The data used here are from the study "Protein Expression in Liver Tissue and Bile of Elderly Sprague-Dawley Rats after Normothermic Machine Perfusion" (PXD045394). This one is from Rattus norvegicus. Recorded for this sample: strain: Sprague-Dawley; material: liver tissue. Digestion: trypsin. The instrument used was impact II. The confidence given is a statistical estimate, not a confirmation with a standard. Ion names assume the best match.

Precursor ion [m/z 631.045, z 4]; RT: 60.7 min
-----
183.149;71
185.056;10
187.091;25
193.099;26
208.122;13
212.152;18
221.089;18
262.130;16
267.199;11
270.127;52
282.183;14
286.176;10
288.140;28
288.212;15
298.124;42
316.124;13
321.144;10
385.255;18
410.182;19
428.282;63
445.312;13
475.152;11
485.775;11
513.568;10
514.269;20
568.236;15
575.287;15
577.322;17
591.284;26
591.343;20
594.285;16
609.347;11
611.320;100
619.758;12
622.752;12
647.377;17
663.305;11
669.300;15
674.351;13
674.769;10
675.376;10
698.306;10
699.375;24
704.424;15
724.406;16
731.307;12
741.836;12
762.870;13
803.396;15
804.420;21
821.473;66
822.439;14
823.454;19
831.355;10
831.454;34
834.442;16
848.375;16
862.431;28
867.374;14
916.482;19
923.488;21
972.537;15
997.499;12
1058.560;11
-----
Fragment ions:
* 428.282 = y4
* 591.343 = y5 +Y
* 704.424 = y6 +L
* 485.775 = y8++ +HE
* 316.124 = b2 +EW
* 831.355 = b7
* 298.124 = b2-H2O
* 674.769 = b12-NH3++
* 288.140 = a2
Proposed peptide: EWGYASHNGPEHWHELYPIAK
Confidence: high
Competing matches: -
Modified residues: none
Matched intensity: 16%
Cleavages seen: 6 of 20
Organism: Rattus norvegicus